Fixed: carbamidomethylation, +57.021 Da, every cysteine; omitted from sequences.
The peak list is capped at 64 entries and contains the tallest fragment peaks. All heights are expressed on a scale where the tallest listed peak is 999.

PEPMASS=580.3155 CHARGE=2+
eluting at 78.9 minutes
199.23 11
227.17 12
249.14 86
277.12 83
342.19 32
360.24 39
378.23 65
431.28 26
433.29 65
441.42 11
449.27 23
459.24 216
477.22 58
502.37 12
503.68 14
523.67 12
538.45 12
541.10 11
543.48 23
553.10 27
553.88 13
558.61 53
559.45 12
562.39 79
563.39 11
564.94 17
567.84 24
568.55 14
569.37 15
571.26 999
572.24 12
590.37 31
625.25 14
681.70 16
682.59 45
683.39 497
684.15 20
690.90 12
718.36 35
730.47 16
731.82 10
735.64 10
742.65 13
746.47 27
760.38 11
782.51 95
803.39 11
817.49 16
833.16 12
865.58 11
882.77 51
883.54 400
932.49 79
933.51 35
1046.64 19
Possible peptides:
1. LYTVPWGTSK[+8.0142] 98%
Modified residues: a heavy SILAC label on K10; Formula: C49[13C]6H82N10[15N]2O15; Precursor error: -0.0 ppm; Intensity explained: 74%; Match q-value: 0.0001
Explained peaks: a2 = 249.14 | b2 = 277.12 | y6^2 = 342.19 | b3-H2O = 360.24 | b3 = 378.23 | y8-H2O^2 = 433.29 | a4 = 449.27 | b4-H2O = 459.24 | b4 = 477.22 | parent-H2O^2 = 571.26 | y6 = 683.39 | y7 = 782.51 | y8 = 883.54

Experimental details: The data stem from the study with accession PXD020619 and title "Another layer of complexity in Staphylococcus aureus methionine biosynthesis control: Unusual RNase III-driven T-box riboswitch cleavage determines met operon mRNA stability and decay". The sample was prepared from Staphylococcus aureus subsp. aureus str. Newman. Peptides were produced with trypsin as the protease. Fragmentation was done with CID. The fragment scans are low resolution (about ±0.5 m/z).